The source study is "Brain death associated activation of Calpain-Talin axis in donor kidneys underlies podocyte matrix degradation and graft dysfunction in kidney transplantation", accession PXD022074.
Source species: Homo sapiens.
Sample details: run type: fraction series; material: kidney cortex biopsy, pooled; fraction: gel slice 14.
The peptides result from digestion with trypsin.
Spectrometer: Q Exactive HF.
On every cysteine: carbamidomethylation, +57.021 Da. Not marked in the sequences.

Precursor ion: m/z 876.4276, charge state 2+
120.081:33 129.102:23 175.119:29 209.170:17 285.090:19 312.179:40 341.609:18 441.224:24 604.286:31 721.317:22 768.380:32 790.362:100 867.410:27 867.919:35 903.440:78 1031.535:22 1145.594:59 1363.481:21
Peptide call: TDFDKNKIWYEHR [very high, 99%]
Mods: none; Chemical formula: C80H114N22O23; Theoretical neutral mass: 1750.8427 Da; Error: -1.2 ppm; Explained intensity: 84%; Bonds covered: 9 of 12; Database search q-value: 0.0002; From protein: Isocitrate dehydrogenase [NADP], mitochondrial (IDH2, P48735); Species: Homo sapiens
Ion assignments:
ion	m/z
immonium F	120.081
y1	175.119
y2	312.179
y3	441.224
y4	604.286
b6	721.317
y11²⁺	768.380
y5	790.362
precursor-H2O²⁺	867.410
precursor-NH3²⁺	867.919
y6	903.440
y7	1031.535
y8	1145.594